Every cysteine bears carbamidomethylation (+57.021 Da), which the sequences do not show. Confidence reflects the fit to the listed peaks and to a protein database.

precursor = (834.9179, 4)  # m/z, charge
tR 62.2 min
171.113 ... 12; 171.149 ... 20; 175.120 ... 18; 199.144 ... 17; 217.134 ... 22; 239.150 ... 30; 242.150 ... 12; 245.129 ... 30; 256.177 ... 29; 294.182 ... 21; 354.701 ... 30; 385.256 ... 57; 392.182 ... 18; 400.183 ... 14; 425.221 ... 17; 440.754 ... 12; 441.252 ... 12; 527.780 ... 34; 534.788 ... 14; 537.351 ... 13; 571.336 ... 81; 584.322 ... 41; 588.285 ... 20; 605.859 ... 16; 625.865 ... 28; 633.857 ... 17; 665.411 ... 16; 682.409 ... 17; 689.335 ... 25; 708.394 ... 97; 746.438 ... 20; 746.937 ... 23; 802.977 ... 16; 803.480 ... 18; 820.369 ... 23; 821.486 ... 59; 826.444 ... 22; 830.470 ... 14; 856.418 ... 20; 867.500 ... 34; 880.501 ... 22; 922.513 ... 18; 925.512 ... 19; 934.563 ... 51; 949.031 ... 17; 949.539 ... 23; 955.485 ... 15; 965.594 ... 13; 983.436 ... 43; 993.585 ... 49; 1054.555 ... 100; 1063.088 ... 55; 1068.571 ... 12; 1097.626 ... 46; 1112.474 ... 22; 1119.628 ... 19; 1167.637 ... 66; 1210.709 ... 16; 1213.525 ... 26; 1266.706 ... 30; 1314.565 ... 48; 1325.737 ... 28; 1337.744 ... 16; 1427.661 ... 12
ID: VVLQRDDVELVAVNDPFITTEYMTYMFK
Match confidence: firm, 99%
Elemental formula: C152H234N34O46S2
Calculated monoisotopic mass: 3335.6458 Da
Error: -1.0 ppm
Explained intensity: 36%
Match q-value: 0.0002
Annotation:
  294.182 y2
  425.221 y3
  588.285 y4
  689.335 y5
  820.369 y6
  983.436 y7
  1112.474 y8
  1213.525 y9
  1314.565 y10
  1427.661 y11
  199.144 b2
  826.444 b7
  925.512 b8
  1054.555 b9
  527.780 b9^2
  1167.637 b10
  584.322 b10^2
  1266.706 b11
  633.857 b11^2
  1337.744 b12
  171.149 a2
  400.183 internal AVND

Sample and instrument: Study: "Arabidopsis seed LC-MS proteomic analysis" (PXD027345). The sample derives from Arabidopsis thaliana. Sample conditions: strain: Columbia-0; material: germinating seeds; genotype: wild type; extract: total protein, chloroform/methanol precipitation, tryptic digest. Digested with trypsin. These are HCD spectra acquired on Q Exactive HF.